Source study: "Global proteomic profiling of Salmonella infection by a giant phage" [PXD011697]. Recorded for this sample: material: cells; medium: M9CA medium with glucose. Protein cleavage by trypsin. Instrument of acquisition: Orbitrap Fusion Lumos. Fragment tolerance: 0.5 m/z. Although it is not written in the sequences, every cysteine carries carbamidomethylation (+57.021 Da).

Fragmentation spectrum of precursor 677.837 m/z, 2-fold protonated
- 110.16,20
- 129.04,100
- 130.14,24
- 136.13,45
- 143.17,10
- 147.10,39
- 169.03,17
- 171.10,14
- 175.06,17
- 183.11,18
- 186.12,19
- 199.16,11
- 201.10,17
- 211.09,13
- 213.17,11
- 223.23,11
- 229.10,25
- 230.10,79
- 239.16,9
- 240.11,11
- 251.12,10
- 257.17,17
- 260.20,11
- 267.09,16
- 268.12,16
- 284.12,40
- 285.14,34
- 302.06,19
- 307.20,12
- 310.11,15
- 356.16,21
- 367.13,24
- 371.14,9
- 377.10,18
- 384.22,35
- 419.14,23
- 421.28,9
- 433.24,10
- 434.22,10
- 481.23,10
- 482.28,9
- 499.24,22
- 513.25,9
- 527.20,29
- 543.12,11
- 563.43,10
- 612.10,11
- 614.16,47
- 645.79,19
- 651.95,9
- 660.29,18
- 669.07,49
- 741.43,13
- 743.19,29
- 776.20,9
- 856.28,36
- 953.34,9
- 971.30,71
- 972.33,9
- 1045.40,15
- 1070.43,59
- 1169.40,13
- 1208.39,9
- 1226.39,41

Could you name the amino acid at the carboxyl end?
Lysine, i.e. K.

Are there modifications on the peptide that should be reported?
Modifications to report: none.

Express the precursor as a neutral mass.
1353.659 Da, obtained as 2 × (m/z − 1.00728).

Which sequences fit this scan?
KGVVDLESCGYK
Certainty: 99%
Close rivals: n/a

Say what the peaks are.
147.10 is y1; 310.11 is y2; 367.13 is y3; 527.20 is y4; 614.16 is y5; 743.19 is y6; 856.28 is y7; 971.30 is y8; 1070.43 is y9; 1169.40 is y10; 1226.39 is y11; 186.12 is b2; 384.22 is b4; 499.24 is b5; 741.43 is b7; 1045.40 is b10; 129.04 is y1-18; 953.34 is y8-18; 169.03 is b2-17; 267.09 is b3-18; 481.23 is b5-18; 257.17 is a3; 356.16 is a4; 669.07 is precursor-18(2+); 136.13 is imm(Y); 972.33 is y8 13C

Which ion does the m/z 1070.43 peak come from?
It is y9 at m/z 1070.43: the last 9 residues (VDLESCGYK), charge 1+.

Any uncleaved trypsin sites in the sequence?
n = 1; after K1.

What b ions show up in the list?
b2, b4, b5, b7 and b10.